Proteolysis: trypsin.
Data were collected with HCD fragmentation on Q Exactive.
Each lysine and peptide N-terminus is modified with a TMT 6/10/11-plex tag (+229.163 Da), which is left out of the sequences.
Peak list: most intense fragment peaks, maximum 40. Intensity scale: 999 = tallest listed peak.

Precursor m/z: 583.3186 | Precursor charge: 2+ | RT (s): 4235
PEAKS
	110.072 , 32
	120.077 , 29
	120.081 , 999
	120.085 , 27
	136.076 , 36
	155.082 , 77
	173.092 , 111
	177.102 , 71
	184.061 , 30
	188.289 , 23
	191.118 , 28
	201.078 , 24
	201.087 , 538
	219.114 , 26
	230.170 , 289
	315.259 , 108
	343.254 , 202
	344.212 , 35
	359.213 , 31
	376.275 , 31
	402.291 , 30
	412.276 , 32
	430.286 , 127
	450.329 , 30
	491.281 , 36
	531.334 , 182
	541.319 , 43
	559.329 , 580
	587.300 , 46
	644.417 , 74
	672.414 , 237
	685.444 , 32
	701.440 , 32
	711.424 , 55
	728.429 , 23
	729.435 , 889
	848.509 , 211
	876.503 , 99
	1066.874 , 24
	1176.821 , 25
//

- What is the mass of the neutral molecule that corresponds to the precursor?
  1164.623 Da, found by subtracting 1.00728 from the m/z and multiplying the difference by 2.

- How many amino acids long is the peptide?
  Peptide length = 9 residues.

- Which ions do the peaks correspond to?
  immonium F at 120.08, internal FA-CO at 191.12, y2-H2O at 201.09, internal FA at 219.11, intact tag at 230.17, a1 at 315.26, b1 at 343.25, a2 at 402.29, b2-H2O at 412.28, b2 at 430.29, a3 at 531.33, b3-H2O at 541.32, b3 at 559.33, a4 at 644.42, b4 at 672.41, a5 at 701.44, b5-H2O at 711.42, b5 at 729.44, a6 at 848.51, b6 at 876.50

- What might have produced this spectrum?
  #1 LSELGFAEA (99%)

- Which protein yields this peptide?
  L-ascorbate peroxidase, cytosolic (APX1, P48534, Pisum sativum), residues 242 to 250.

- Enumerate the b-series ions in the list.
  b1, b2, b3, b4, b5 and b6.

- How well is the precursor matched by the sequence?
  By calculation the m/z is 583.3187, which means an error of -0.3 ppm.

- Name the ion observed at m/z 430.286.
  That peak, m/z 430.286, is b2: the first 2 residues (LS), charge 1+.